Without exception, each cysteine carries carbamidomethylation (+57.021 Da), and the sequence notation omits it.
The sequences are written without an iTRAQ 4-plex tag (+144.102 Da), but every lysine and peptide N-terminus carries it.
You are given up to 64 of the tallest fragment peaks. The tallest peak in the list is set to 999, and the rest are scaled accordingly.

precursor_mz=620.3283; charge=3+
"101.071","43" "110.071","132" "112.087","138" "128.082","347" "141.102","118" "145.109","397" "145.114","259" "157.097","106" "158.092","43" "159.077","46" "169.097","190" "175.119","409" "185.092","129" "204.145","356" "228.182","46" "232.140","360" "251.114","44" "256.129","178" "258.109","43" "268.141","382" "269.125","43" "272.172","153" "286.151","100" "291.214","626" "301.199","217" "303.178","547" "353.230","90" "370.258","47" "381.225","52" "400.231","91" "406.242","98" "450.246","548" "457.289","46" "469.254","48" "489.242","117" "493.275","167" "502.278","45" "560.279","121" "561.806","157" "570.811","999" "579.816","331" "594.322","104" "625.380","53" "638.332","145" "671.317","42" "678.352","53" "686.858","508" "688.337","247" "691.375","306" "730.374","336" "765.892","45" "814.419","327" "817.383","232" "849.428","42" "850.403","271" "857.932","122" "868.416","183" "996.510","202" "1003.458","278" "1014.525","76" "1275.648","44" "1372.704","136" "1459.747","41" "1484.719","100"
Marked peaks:
y1	175.12
y2	303.18
y4	489.24
y5	560.28
y6	688.34
y7	817.38
y8	1003.46
y9	1275.65
y9++	638.33
y10	1372.70
y10++	686.86
y11	1459.75
y11++	730.37
y12++	765.89
y13++	814.42
b1	232.14
b3	400.23
y1-NH3	158.09
y2-NH3	286.15
y6-NH3	671.32
b4-H2O	469.25
a1	204.15
a2	301.20
int(PAS)	256.13
int(AGE)	258.11
int(SPK)	457.29
int(PASPK)	625.38
imm Q	101.07
imm R-NH3	112.09
intact tag	145.11
Proposed peptides:
* SPASPKWEQAGEQR [0.99]
Molecular formula: C75[13C]6H127N23[15N]2O25 | Matched intensity: 46% | Cleavages seen: 12 of 13 | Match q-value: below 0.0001 | Protein match: Nestin (Nes, Q6P5H2) | Organism: Mus musculus | Neutral mass: 1857.963 Da | Order taken from the database: G11-E12

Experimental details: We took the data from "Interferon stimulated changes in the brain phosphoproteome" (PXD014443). The sample under study is from Mus musculus. Sample conditions: material: primary astrocytes; extract: singly phosphorylated peptides; fraction: 2. The proteins had been digested by trypsin. Acquisition instrument: Q Exactive.